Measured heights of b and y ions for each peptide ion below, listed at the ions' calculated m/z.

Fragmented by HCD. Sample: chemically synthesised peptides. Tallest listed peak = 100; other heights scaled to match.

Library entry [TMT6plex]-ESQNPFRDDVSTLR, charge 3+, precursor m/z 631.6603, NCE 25
659.815 100 b(9)++
575.351 54 y(5)
175.119 48 y(1)
859.931 37 b(13)++
688.346 31 b(4)
803.389 26 b(12)++
602.301 21 b(8)++
603.317 14 y(10)++
690.378 13 y(6)
752.865 13 b(11)++
767.884 13 y(13)++
805.405 13 y(7)
544.788 11 b(7)++
574.303 10 b(3)
709.349 10 b(10)++
359.213 9 b(1)
389.251 3 y(3)
446.245 3 b(2)
288.203 2 y(2)

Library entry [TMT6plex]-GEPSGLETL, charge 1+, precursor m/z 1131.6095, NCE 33
416.234 100 b(2)
899.467 43 b(7)
770.425 30 b(6)
657.341 29 b(5)
716.383 21 y(7)
600.319 18 b(4)
1000.515 16 b(8)
287.192 13 b(1)
513.287 9 b(3)
233.150 2 y(2)
845.425 1 y(8)

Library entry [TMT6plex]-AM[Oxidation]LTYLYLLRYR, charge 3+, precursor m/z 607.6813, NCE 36
580.335 100 y(8)++
175.119 90 y(1)
607.367 65 y(4)
825.438 47 b(5)
883.515 39 y(6)
662.374 38 b(4)
301.207 30 b(1)
338.182 30 y(2)
687.401 29 y(10)++
720.452 27 y(5)
442.261 25 y(6)++
938.522 23 b(6)
448.243 19 b(2)
630.859 17 y(9)++
498.803 16 y(7)++
561.327 16 b(3)
742.431 13 b(10)++
996.599 13 y(7)
360.729 10 y(5)++
494.283 10 y(3)
1159.662 9 y(8)
304.187 8 y(4)++
1260.710 6 y(9)
1101.585 5 b(7)
247.645 4 y(3)++
823.963 4 b(11)++

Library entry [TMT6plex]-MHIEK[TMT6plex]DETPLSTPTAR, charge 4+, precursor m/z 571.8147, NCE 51
498.270 100 b(2)
361.211 80 b(1)
175.119 40 y(1)
444.257 39 y(4)
632.336 31 y(6)
606.844 20 b(6)++
249.638 15 b(2)++
347.204 14 y(3)
404.899 11 b(6)+++
611.354 10 b(3)
246.156 9 y(2)
745.420 9 y(7)
740.396 8 b(4)
671.365 7 b(7)++
222.632 6 y(4)++
370.702 6 b(4)++
545.304 6 y(5)
842.473 6 y(8)
1055.566 5 b(15)++
306.180 3 b(3)++
366.556 3 b(5)+++
549.331 3 b(5)++
614.334 3 b(12)+++
770.416 1 b(9)++
943.521 1 y(9)